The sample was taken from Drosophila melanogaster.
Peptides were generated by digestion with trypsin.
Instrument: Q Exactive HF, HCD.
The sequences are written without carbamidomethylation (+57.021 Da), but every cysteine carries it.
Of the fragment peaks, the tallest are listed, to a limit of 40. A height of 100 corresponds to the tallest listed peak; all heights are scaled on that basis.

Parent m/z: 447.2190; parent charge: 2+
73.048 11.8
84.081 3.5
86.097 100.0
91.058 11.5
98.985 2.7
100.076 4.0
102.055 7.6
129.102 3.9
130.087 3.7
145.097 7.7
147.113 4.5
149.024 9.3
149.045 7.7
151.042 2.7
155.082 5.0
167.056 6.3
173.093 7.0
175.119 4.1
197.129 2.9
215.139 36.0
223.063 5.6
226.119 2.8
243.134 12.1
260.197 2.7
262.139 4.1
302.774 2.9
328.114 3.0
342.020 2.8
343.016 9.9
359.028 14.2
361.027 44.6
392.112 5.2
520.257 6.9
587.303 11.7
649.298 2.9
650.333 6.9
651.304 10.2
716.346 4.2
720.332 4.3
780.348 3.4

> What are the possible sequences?
LEDEM[Oxidation]IK [98%]

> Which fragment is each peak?
- 86.10: imm. L/I
- 215.14: a2
- 243.13: b2
- 587.30: y5-CH4SO
- 651.30: y5
- 102.06: imm. E
- 392.11: DEM[Oxidation] internal
- 147.11: y1
- 716.35: y6-CH4SO
- 129.10: y1-H2O
- 130.09: y1-NH3
- 84.08: imm. K-NH3
- 780.35: y6
- 260.20: y2

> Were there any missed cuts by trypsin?
Missed cleavages: none.

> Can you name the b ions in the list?
b2.